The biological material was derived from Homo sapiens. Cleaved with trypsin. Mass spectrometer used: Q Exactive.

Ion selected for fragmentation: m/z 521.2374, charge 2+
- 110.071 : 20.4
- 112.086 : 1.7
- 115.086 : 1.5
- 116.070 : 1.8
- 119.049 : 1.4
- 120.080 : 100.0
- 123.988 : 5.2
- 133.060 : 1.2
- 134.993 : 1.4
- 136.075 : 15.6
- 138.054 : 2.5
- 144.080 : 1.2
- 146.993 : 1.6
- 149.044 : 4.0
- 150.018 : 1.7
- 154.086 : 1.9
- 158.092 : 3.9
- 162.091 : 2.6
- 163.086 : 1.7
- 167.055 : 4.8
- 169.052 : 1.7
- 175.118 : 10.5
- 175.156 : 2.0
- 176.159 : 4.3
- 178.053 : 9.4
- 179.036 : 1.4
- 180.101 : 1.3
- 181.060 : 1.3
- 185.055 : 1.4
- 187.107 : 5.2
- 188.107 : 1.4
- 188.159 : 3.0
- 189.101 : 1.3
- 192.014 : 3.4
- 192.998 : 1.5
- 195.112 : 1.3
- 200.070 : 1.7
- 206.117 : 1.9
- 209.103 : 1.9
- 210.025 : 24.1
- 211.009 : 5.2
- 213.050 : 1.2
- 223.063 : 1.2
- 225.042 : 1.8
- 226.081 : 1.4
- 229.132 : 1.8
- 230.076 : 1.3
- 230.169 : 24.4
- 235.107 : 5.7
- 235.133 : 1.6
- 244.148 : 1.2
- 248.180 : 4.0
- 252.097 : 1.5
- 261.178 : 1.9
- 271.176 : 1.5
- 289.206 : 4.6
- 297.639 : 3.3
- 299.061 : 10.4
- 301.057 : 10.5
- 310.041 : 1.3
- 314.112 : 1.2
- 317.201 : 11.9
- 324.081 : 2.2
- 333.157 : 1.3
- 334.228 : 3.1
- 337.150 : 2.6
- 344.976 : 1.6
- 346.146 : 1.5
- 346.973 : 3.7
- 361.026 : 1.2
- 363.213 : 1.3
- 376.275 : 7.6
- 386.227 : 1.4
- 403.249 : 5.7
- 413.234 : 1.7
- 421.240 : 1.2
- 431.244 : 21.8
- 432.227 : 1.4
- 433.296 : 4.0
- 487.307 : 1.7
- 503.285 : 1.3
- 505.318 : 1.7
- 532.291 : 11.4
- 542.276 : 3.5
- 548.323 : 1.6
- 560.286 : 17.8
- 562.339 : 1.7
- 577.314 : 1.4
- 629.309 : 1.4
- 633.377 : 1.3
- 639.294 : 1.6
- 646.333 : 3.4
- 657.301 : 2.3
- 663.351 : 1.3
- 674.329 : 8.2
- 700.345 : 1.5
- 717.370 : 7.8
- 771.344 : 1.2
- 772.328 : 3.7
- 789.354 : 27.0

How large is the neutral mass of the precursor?
The expression (m/z − 1.00728) × 2 evaluates to 1040.460 Da.

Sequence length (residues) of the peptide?
A total of 7 residues.

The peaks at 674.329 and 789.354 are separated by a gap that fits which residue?
Measured gap 115.025 versus residue mass 115.027: a match to aspartate (D).

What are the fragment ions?
  120.080 F immonium
  789.354 b5
  230.169 whole tag
  431.244 b2
  560.286 b3
  317.201 b1
  532.291 a3
  674.329 b4
  235.107 y2-18
  403.249 a2
  289.206 a1
  772.328 b5-17
  542.276 b3-18
  646.333 a4
  657.301 b4-17
  413.234 b2-18
  230.076 internal ND
  771.344 b5-18

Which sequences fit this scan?
(+229.16)-SNENDFS
Match confidence: good

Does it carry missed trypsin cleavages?
Zero missed sites.

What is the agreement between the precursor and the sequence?
Calculated m/z 521.2380 implies an error of -1.1 ppm.

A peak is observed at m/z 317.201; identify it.
mz=317.201; ion=b1; description=the first residue (S), charge 1+